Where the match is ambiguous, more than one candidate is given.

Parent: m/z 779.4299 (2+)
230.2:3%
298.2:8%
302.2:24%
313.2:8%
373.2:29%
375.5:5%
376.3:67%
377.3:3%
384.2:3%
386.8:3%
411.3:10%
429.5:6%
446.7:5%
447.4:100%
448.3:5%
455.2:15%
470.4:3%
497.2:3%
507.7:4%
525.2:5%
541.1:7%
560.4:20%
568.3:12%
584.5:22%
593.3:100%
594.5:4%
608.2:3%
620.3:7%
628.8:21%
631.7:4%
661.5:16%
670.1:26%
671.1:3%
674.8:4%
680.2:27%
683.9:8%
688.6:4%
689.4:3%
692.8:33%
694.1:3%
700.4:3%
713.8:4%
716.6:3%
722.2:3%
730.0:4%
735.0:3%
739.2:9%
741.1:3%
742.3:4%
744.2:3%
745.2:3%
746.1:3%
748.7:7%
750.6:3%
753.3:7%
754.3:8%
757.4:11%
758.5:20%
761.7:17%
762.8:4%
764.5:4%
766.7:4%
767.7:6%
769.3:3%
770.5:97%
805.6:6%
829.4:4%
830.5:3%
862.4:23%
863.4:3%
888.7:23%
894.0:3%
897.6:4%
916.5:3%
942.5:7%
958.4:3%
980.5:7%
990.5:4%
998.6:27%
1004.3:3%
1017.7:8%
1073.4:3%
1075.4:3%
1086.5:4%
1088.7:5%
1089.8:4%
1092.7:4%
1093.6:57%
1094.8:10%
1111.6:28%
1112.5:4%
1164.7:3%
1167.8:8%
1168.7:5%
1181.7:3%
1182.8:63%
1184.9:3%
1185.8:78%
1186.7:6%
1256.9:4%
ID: (ac)-MQAPAELNTLAK(tmt) 99%
Precursor mass error: +1.1 ppm
Matched intensity: 68%
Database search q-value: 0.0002
Precursor neutral mass: 1556.845 Da
Order taken from the database: L7-N8
Ion assignments:
302.2	b(2)
373.2	b(3)
376.3	y(1)
377.3	y(1) isotope
447.4	y(2)
448.3	y(2) isotope
470.4	b(4)
560.4	y(3)
584.5	y(9)-H2O++
593.3	y(9)++
661.5	y(4)
692.8	y(11)++
758.5	y(5)-NH3
770.5	precursor-H2O++
888.7	y(6)
897.6	b(8)
980.5	b(9)-H2O
998.6	b(9)
1017.7	y(7)
1088.7	y(8)
1089.8	y(8) isotope
1093.6	b(10)-H2O
1094.8	b(10)-H2O isotope
1111.6	b(10)
1112.5	b(10) isotope
1164.7	b(11)-H2O
1167.8	y(9)-H2O
1182.8	b(11)
1185.8	y(9)
1186.7	y(9) isotope
1256.9	y(10)

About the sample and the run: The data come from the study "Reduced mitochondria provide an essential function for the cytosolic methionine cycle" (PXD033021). The sample analysed here came from Paratrimastix pyriformis. Conditions of this sample: material: cells; tmt channels: differential centrifugation subcellular fractions (LOPIT). Digestion was done with trypsin. These are CID spectra acquired on Orbitrap Fusion. MS2 resolution: low (0.5 m/z tolerance).